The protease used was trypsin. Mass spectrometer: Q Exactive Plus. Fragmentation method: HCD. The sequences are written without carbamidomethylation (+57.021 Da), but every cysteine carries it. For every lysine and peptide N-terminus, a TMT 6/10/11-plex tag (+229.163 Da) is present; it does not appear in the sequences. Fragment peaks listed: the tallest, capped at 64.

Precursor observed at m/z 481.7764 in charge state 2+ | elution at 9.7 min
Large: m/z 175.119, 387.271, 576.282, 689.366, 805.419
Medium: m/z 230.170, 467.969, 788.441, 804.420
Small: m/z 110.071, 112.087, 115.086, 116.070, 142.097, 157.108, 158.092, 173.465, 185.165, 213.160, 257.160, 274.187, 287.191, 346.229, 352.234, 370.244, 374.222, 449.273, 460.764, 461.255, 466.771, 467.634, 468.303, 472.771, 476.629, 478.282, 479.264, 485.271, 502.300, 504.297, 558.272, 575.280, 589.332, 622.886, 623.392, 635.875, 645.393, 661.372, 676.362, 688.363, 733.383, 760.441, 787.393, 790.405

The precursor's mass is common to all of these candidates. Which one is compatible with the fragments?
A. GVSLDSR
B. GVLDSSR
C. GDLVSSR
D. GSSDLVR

The answer is D. Tally of matched b and y ions: 4 for A, 4 for B, 4 for C and 12 for D.

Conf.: confident
What each peak is: [(112.087, "immonium R-NH3"), (157.108, "y_1-H2O"), (158.092, "y_1-NH3"), (175.119, "y_1"), (185.165, "internal-LV-CO"), (213.160, "internal-LV"), (230.170, "tag ion"), (257.160, "y_2-NH3"), (274.187, "y_2"), (287.191, "b_1"), (346.229, "a_2"), (370.244, "y_3-NH3"), (374.222, "b_2"), (387.271, "y_3"), (461.255, "b_3"), (472.771, "precursor-H2O 2+"), (485.271, "y_4-NH3"), (502.300, "y_4"), (558.272, "b_4-H2O"), (576.282, "b_4"), (589.332, "y_5"), (661.372, "a_5"), (676.362, "y_6"), (689.366, "b_5"), (760.441, "a_6"), (788.441, "b_6")]